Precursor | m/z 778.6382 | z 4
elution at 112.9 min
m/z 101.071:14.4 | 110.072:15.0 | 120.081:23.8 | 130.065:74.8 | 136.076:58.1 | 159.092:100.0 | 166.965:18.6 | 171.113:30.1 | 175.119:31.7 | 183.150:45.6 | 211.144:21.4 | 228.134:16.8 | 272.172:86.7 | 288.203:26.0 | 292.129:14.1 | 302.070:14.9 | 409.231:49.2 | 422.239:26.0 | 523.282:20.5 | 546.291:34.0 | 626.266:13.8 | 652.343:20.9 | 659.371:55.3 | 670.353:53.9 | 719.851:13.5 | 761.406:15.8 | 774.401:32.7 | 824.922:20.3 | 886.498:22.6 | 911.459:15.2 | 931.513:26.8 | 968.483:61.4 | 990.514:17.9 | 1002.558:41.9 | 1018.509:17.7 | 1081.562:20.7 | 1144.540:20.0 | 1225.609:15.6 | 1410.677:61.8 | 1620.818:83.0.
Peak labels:
Imm-W	159.092
y2	272.172
y15	1620.818
y13	1410.677
y8	968.483
Imm-Y	136.076
y5	659.371
y3	409.231
int(PI-CO)	183.150
y4	546.291
y6	774.401
y1	175.119
int(LG)	171.113
int(PPAGV)	422.239
Imm-F	120.081
int(PI)	211.144
y9	1081.562
int(AGV)	228.134
y11	1225.609
y7	911.459
Imm-H	110.072
Imm-Q	101.071
int(YQ)	292.129
Proposed peptides: {"[Dimethyl]-TPPAGVFYQGWSATPIANGSLGHDIHHPR": 0.40}

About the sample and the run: Protein cleavage by trypsin. These spectra were measured on Q Exactive HF.